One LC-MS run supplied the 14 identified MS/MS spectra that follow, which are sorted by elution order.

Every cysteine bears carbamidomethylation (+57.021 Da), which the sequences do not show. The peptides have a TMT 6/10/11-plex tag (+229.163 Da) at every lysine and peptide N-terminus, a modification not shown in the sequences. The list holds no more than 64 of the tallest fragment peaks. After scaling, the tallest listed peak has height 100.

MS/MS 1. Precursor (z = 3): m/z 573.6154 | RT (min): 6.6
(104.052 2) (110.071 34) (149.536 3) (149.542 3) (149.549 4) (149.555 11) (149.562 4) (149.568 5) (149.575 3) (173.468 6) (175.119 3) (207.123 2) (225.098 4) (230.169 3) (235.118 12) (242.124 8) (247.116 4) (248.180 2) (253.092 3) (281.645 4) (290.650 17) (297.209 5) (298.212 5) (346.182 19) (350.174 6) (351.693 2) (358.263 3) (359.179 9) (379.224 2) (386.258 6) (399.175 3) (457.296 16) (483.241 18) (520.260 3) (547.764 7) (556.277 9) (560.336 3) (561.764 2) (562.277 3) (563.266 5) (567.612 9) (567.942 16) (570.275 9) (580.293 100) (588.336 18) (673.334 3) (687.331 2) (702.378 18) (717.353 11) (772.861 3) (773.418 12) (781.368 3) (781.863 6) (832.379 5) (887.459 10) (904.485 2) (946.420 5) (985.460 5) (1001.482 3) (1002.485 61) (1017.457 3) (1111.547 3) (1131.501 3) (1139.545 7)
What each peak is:
y6 580.293
b8 1002.485
imm(H) 110.071
y4 346.182
b4 588.336
b5 702.378
y5 483.241
y6^2 290.650
b3 457.296
precursor-17^3 567.942
int HP 235.118
b6 773.418
y7 717.353
b7 887.459
b9^2 570.275
y7^2 359.179
precursor-18^3 567.612
y5^2 242.124
b9 1139.545
b2 386.258
b8-17 985.460
y6-17 563.266
y9 946.420
y8 832.379
int DH-28 225.098
y10 1017.457
cleaved tag 230.169
a9 1111.547
y1 175.119
y11 1131.501
a2 358.263
b14^2 772.861
int DH 253.092
imm(M) 104.052
b11^2 687.331
b9-17^2 561.764
int HP-28 207.123
Sequences that fit:
1) GVAMNANDHPHGGGR (confidence 99%)
Theoretical neutral mass: 1717.8270 Da
Intensity explained: 80%
Backbone bonds with an ion: 11 of 14
Protein's organism: Chaetomium thermophilum

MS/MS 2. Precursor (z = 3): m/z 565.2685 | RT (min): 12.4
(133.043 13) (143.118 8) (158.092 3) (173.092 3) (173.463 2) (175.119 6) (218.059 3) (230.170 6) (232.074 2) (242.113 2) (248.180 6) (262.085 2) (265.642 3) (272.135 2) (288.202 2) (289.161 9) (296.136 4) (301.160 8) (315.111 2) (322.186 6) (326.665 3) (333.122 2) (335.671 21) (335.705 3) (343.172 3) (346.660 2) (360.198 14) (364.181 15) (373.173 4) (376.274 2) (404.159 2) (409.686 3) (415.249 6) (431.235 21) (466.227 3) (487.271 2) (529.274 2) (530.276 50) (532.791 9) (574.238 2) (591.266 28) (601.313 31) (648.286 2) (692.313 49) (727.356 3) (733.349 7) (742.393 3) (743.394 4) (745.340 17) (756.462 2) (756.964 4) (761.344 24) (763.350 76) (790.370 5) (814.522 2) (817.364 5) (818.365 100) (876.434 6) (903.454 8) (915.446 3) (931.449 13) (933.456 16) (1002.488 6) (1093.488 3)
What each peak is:
b6 818.365
y8 763.350
b3 530.276
y7 692.313
b4 601.313
y6 591.266
b5 761.344
y5 431.235
y8-18 745.340
y10 933.456
y4 360.198
imm(C(cam)) 133.043
b7 931.449
y3 289.161
a7 903.454
a5 733.349
b2 415.249
b8 1002.488
y9 876.434
y1 175.119
cleaved tag 230.170
a6 790.370
y6^2 296.136
y8-18^2 373.173
y10-18 915.446
int CG 218.059
y11 1093.488
y1-17 158.092
int AT 173.092
y4-17 343.172
y3-17 272.135
int ATC 333.122
int ATC-18 315.111
y6-17 574.238
int AC 232.074
int TC 262.085
int ATCA 404.159
y7^2 346.660
Sequences that fit:
1) GQDACGIATCAAGGR (confidence 99%)
Theoretical neutral mass: 1692.7875 Da
Intensity explained: 81%
Backbone bonds with an ion: 12 of 14
Protein's organism: Chaetomium thermophilum

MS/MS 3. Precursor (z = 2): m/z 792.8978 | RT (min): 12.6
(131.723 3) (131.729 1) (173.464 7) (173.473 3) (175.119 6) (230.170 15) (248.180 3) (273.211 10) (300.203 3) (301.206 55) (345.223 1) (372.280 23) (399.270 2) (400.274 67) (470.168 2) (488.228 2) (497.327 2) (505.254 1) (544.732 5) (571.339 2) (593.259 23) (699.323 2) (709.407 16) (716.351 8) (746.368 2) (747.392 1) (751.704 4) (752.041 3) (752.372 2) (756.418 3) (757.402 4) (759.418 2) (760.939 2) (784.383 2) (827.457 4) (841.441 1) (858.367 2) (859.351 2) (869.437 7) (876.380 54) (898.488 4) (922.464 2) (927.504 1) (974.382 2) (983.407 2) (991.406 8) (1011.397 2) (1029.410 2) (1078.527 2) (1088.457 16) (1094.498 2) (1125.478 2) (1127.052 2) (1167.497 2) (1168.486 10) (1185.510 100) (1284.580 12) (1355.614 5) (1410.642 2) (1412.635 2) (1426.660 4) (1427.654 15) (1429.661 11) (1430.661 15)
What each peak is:
y10 1185.510
b2 400.274
b1 301.206
y7 876.380
a2 372.280
y10^2 593.259
b5 709.407
y9 1088.457
cleaved tag 230.170
y11 1284.580
y10-17 1168.486
a1 273.211
y8 991.406
y6 716.351
b6 869.437
y1 175.119
y9^2 544.732
y7-17 859.351
int PPDC 470.168
b3 497.327
y8-17 974.382
precursor-17^2 784.383
y10-18 1167.497
y6-17 699.323
y4-17 488.228
y3 345.223
y4 505.254
a6 841.441
Sequences that fit:
1) AVPPDCPNCGIR (confidence 90%)
Theoretical neutral mass: 1583.7751 Da
Intensity explained: 78%
Backbone bonds with an ion: 9 of 11
Protein's organism: Chaetomium thermophilum

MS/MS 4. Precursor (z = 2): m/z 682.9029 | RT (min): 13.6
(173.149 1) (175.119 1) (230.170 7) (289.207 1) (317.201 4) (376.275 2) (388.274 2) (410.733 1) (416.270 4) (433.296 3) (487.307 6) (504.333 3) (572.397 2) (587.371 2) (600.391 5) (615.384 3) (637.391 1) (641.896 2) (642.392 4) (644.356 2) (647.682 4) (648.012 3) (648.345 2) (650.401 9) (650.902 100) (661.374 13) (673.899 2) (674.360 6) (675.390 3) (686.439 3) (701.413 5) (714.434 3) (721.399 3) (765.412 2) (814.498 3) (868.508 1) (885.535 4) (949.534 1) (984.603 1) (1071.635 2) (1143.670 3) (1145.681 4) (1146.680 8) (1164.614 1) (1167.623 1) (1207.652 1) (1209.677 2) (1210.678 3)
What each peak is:
precursor-64^2 650.902
cleaved tag 230.170
b3 487.307
y5-64 701.413
b4 600.391
y7-64 885.535
b2 416.270
b1 317.201
b5 714.434
a5 686.439
y6-64 814.498
y2 433.296
y3 504.333
y4-64 587.371
a2 388.274
y5 765.412
precursor-18^2 673.899
a4 572.397
y1 376.275
y7 949.534
y8-64 984.603
a1 289.207
b7-64 868.508
Sequences that fit:
1) SVAINM(+15.99)AGK (confidence 90%)
Theoretical neutral mass: 1363.7899 Da
Intensity explained: 66%
Backbone bonds with an ion: 8 of 8
Protein's organism: Chaetomium thermophilum

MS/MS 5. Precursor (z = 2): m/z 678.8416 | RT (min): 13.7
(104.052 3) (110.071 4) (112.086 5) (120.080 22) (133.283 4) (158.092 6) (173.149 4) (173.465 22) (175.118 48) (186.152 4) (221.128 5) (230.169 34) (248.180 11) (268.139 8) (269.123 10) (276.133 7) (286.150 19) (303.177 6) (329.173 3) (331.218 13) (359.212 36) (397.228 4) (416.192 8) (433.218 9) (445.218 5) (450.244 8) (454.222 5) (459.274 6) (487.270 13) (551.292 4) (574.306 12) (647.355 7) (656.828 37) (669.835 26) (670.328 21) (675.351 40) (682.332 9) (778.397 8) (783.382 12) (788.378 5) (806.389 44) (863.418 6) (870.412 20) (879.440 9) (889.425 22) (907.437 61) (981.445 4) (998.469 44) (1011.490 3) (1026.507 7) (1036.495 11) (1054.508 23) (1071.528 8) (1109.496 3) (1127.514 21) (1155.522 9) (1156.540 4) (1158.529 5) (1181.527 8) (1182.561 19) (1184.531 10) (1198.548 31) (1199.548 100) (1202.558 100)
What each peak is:
b6 907.437
y1 175.118
b5 806.389
y8 998.469
b4 675.351
b1 359.212
cleaved tag 230.169
precursor-18^2 669.835
b7 1054.508
imm(F) 120.080
b6-18 889.425
precursor-17^2 670.328
y7 870.412
y2-17 286.150
b8 1182.561
b2 487.270
a1 331.218
y6 783.382
b3 574.306
b7-18 1036.495
a6 879.440
y5 682.332
y3-17 433.218
a5 778.397
y3 450.244
int FQ 276.133
a7 1026.507
a4 647.355
y1-17 158.092
a2 459.274
y2 303.177
imm(R-17) 112.086
b5-18 788.378
y8-17 981.445
y4 551.292
imm(M) 104.052
Sequences that fit:
1) EQSTMTFQR (confidence 99%)
Theoretical neutral mass: 1355.6706 Da
Intensity explained: 59%
Backbone bonds with an ion: 8 of 8
Protein's organism: Chaetomium thermophilum

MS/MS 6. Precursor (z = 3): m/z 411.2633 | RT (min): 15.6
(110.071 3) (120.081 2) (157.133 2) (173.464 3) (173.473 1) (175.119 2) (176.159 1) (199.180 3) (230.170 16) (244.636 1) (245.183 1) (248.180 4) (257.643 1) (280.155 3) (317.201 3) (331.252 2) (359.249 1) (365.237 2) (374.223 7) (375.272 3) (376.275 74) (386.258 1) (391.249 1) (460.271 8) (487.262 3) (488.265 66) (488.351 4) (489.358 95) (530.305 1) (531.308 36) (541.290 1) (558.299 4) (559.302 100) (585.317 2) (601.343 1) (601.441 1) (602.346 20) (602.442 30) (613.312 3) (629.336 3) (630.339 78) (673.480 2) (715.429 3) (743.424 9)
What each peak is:
b4 559.302
y2 489.358
b5 630.339
y1 376.275
b3 488.265
a4 531.308
y3 602.442
a5 602.346
cleaved tag 230.170
b6 743.424
a3 460.271
b2 374.223
b1 317.201
a6 715.429
b5-17 613.312
y4 673.480
y1-17 359.249
b4-18 541.290
y2^2 245.183
Sequences that fit:
1) SGNAAILK (confidence 99%)
Theoretical neutral mass: 1230.7702 Da
Intensity explained: 91%
Backbone bonds with an ion: 7 of 7
Protein's organism: Chaetomium thermophilum

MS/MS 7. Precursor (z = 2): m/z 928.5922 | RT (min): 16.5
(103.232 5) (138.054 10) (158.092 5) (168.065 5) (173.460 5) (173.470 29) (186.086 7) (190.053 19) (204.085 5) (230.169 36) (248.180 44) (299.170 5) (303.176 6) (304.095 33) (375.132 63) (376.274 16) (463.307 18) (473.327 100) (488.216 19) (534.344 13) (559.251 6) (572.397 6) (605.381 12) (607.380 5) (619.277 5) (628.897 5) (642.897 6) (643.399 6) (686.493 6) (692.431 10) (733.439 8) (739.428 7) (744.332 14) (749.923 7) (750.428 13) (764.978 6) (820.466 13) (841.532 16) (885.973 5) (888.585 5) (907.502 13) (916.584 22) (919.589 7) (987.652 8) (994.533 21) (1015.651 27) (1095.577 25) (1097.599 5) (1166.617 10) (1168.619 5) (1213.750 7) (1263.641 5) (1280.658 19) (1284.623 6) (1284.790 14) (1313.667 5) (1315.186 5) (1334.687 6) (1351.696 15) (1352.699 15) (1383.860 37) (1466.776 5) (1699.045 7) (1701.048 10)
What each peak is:
y2 473.327
b9 1383.860
cleaved tag 230.169
b5 1015.651
b4 916.584
y6 841.532
y1 376.274
b8 1284.790
b9^2 692.431
a5 987.652
b7 1213.750
precursor-18^2 919.589
y3 572.397
b2 686.493
b8^2 isotope 643.399
b8^2 642.897
b7^2 607.380
a4 888.585
Sequences that fit:
1) VKTEVPTAVPK (confidence 99%)
Theoretical neutral mass: 1855.1751 Da
Intensity explained: 37%
Backbone bonds with an ion: 7 of 10
Protein's organism: Chaetomium thermophilum

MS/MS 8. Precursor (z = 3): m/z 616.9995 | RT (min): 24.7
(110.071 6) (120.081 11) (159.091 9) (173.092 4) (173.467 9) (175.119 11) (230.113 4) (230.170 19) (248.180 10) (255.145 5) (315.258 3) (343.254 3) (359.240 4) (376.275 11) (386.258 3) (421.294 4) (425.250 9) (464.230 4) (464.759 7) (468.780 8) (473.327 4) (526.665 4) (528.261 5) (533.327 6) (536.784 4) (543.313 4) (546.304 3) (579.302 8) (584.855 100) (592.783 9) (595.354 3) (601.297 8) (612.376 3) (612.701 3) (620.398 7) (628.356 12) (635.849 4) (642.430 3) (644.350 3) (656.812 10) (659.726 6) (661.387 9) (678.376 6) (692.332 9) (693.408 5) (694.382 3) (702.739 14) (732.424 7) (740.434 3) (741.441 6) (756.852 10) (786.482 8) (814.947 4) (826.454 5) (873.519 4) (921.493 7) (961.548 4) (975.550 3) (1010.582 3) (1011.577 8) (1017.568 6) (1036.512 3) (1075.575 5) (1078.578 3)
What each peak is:
cleaved tag 230.170
y1 175.119
imm(F) 120.081
imm(W) 159.091
y4 579.302
b6^2 464.759
y8 921.493
y5 678.376
b8-17^2 528.261
b10^2 635.849
b8^2 536.784
y9 1036.512
Sequences that fit:
1) RLNAEDGSVVWAFR (confidence 90%)
Theoretical neutral mass: 1847.9845 Da
Intensity explained: 19%
Backbone bonds with an ion: 6 of 13
Protein's organism: Chaetomium thermophilum
Likely co-fragmented peptide: VGFQATGSSGSGILLAR/3 at m/z 617.35, with y3 359.240, b2 386.258, b3 533.327, y6 642.430, b4 661.387, b5 732.424, y8 786.482, y9 873.519, y11 1017.568

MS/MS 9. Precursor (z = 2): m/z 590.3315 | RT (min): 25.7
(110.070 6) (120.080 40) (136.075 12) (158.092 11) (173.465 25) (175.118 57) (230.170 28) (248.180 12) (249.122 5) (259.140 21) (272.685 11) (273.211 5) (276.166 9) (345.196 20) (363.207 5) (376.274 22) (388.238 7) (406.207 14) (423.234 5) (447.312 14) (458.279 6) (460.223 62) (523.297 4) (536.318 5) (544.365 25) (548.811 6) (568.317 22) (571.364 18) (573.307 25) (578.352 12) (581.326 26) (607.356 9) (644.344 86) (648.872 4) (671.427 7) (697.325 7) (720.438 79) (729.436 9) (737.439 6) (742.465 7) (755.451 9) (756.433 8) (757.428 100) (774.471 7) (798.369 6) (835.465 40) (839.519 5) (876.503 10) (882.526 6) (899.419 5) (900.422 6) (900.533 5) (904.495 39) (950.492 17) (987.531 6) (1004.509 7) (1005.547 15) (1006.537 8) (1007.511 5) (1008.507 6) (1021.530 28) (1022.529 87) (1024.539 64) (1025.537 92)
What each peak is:
b5 757.428
b4 644.344
y6 720.438
b2 460.223
y1 175.118
y7 835.465
imm(F) 120.080
b6 904.495
cleaved tag 230.170
precursor-18^2 581.326
b3 573.307
y2-17 259.140
b1 345.196
b7 1005.547
y3-17 406.207
y1-17 158.092
a6 876.503
y2 276.166
a5 729.436
y5 607.356
b7-18 987.531
y3 423.234
y4 536.318
int FT 249.122
Sequences that fit:
1) DDLALFTR (confidence 99%)
Theoretical neutral mass: 1178.6498 Da
Intensity explained: 54%
Backbone bonds with an ion: 7 of 7
Protein's organism: Chaetomium thermophilum

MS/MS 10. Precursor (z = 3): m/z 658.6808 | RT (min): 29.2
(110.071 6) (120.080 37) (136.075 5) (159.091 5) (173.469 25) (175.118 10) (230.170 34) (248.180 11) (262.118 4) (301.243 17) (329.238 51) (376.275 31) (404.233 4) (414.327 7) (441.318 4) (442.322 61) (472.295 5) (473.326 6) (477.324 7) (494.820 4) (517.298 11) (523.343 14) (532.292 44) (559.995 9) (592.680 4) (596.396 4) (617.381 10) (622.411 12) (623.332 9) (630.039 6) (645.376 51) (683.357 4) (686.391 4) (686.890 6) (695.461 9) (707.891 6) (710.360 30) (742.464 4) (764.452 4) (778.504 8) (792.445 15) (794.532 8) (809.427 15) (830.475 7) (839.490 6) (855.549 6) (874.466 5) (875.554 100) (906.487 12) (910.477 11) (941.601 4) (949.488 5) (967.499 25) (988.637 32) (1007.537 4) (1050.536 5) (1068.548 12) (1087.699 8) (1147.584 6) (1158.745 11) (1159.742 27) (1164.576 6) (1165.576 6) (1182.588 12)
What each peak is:
b4 645.376
b3 532.292
imm(F) 120.080
cleaved tag 230.170
y5 710.360
y8 967.499
y6 809.427
b5 792.445
b6 906.487
y9 1068.548
y10 1182.588
y7 910.477
a4 617.381
y1 175.118
y4 623.332
y10-18 isotope 1165.576
y10-18 1164.576
b9-18 1147.584
imm(Y) 136.075
y8-18 949.488
imm(W) 159.091
y9-18 1050.536
a5 764.452
b2 404.233
b7 1007.537
Sequences that fit:
1) SSQLFNTGTVSWVYR (confidence 99%)
Theoretical neutral mass: 1973.0210 Da
Intensity explained: 41%
Backbone bonds with an ion: 11 of 14
Protein's organism: Chaetomium thermophilum
Likely co-fragmented peptide: VLPGVVFK/2 at m/z 658.94, with y1 376.275, b2 442.322, y2 523.343, b4 596.396, y3 622.411, b5 695.461, y5 778.504, b6 794.532, y6 875.554, b7 941.601, y7 988.637

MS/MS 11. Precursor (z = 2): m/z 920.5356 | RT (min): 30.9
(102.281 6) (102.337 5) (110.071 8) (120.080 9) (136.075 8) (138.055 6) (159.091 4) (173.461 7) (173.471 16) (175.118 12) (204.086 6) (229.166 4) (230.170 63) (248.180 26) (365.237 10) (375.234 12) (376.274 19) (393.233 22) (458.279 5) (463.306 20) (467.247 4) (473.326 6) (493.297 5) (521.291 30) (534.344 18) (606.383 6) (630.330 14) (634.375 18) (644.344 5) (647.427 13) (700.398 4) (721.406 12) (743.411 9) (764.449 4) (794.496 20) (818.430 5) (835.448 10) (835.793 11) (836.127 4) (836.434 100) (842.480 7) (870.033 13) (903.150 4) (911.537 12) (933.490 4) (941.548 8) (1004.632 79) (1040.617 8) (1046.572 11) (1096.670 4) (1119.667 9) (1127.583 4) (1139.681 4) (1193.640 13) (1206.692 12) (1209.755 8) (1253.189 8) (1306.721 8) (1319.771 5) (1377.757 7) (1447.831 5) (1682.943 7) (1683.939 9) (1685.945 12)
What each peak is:
b5 836.434
y7 1004.632
cleaved tag 230.170
b2 521.291
b1 393.233
y2 463.306
y5 794.496
y1 376.274
b3 634.375
y3 534.344
y4 647.427
b8 1193.640
b4 721.406
y9 1206.692
b7 1046.572
a1 365.237
imm(F) 120.080
y8 1119.667
b9 1306.721
imm(Y) 136.075
b10 1377.757
a3 606.383
a2 493.297
y11 1447.831
y10 1319.771
b5-18 818.430
b6 933.490
Sequences that fit:
1) YQLSDPIFLASK (confidence 99%)
Theoretical neutral mass: 1839.0548 Da
Intensity explained: 64%
Backbone bonds with an ion: 11 of 11
Protein's organism: Chaetomium thermophilum

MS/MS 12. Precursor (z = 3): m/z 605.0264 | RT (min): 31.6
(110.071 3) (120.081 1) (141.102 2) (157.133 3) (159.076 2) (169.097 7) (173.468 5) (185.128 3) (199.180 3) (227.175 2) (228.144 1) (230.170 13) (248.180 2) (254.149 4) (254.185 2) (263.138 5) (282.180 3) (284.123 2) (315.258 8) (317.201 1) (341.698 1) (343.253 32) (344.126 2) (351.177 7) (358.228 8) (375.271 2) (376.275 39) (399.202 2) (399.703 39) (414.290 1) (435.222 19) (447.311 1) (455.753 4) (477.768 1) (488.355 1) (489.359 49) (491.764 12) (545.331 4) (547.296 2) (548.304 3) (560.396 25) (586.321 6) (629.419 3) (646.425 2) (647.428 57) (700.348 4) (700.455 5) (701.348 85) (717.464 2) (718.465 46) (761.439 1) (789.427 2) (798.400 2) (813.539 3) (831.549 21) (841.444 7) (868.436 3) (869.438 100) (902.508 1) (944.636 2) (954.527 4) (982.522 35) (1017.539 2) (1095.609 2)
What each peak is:
b7 869.438
b5 701.348
y4 647.428
y2 489.359
y5 718.465
y1 376.275
b8 982.522
y3 560.396
y6 831.549
cleaved tag 230.170
b2 358.228
a7 841.444
int AP 169.097
b4 586.321
y5-18 700.455
a8 954.527
int PAI 282.180
y6-18 813.539
int AI 185.128
int II-28 199.180
y4-18 629.419
int AI-28 157.133
y7 944.636
int PMD 344.126
b6 798.400
int II 227.175
int AP-28 141.102
int DPA 284.123
b9 1095.609
int AS 159.076
Sequences that fit:
1) GAPMDPAIIASALK (confidence 99%)
Theoretical neutral mass: 1812.0585 Da
Intensity explained: 75%
Backbone bonds with an ion: 11 of 13
Protein's organism: Chaetomium thermophilum

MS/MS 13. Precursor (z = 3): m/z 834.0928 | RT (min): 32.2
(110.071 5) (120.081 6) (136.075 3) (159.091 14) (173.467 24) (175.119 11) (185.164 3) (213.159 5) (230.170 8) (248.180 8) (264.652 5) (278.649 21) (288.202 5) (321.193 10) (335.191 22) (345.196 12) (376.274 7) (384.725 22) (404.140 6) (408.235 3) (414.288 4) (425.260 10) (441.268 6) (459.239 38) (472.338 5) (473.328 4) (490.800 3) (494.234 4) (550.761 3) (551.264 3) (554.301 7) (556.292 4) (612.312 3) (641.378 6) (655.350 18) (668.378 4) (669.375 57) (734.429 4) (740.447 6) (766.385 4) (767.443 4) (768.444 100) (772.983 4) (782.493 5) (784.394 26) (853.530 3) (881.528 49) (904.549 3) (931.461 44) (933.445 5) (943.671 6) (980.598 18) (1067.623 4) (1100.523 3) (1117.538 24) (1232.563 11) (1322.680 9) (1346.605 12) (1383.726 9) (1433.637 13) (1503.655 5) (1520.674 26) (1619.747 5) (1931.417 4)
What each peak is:
b5 768.444
b4 669.375
b6 881.528
y7 931.461
b2 459.239
y6 784.394
y12 1520.674
y8 1117.538
y5 655.350
b7 980.598
imm(W) 159.091
y11 1433.637
b1 345.196
y10 1346.605
y9 1232.563
y1 175.119
y3 425.260
b11 1383.726
cleaved tag 230.170
y4 554.301
a4 641.378
imm(F) 120.081
a5 740.447
int SSND 404.140
imm(H) 110.071
y13 1619.747
y12-17 1503.655
int LV 213.159
y2 288.202
y6-18 766.385
b3 556.292
b8 1067.623
int LV-28 185.164
y8-17 1100.523
a6 853.530
y3-17 408.235
y8-17^2 isotope 551.264
y8-17^2 550.761
Sequences that fit:
1) DNPLVLVSSNDWFETEHIR (confidence 99%)
Theoretical neutral mass: 2499.2597 Da
Intensity explained: 75%
Backbone bonds with an ion: 18 of 18
Protein's organism: Chaetomium thermophilum

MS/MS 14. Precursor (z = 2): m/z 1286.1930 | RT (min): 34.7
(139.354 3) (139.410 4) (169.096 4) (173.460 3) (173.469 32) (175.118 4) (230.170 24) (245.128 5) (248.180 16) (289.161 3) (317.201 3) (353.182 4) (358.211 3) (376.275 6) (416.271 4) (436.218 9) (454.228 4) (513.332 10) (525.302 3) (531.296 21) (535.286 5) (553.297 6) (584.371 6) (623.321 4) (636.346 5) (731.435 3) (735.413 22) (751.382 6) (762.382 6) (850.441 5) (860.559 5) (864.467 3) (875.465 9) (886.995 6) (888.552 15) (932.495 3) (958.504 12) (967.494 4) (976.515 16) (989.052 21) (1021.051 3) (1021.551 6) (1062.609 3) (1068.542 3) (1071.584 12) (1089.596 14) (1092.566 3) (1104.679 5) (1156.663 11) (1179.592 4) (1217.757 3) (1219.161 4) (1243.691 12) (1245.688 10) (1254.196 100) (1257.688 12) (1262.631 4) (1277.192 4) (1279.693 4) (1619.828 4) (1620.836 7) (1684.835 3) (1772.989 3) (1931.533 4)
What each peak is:
precursor-64^2 1254.196
cleaved tag 230.170
y7 735.413
b3 531.296
y16-64^2 989.052
b4 888.552
y15-64 isotope 1620.836
y16^2 isotope 1021.551
a4 860.559
y6 636.346
y8 850.441
y12-64 1262.631
y11 1179.592
y1 175.118
y15-64 1619.828
precursor-18^2 1277.192
b2 416.271
b1 317.201
b12-64 1772.989
y16^2 1021.051
y3 289.161
y10 1092.566
Sequences that fit:
1) SVDKPFLM(+15.99)SIEDVFSIGGR (confidence 99%)
Theoretical neutral mass: 2570.3820 Da
Intensity explained: 48%
Backbone bonds with an ion: 11 of 18
Protein's organism: Chaetomium thermophilum
Likely co-fragmented peptide: TYEQLFCFWTPEIGNNPAR/2 at m/z 1286.62, with b3 623.321, b4 751.382, b5 864.467, y9 967.494, y10 1068.542

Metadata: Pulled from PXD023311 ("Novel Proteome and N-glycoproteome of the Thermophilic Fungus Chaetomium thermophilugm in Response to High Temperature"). Sample organism: Thermochaetoides thermophila. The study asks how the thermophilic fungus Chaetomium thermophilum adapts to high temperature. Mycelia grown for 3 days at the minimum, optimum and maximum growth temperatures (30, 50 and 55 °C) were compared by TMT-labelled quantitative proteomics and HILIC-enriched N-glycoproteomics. Recorded for this sample: strain: CGMCC 3.17990; material: mycelium; medium: CCM medium; time: 3 days growth; temperature: 30, 50 and 55 °C mixed in one TMT set; fraction: 16. Proteolysis was carried out with trypsin. The fragmentation method was HCD, and the measurements were made on Q Exactive Plus.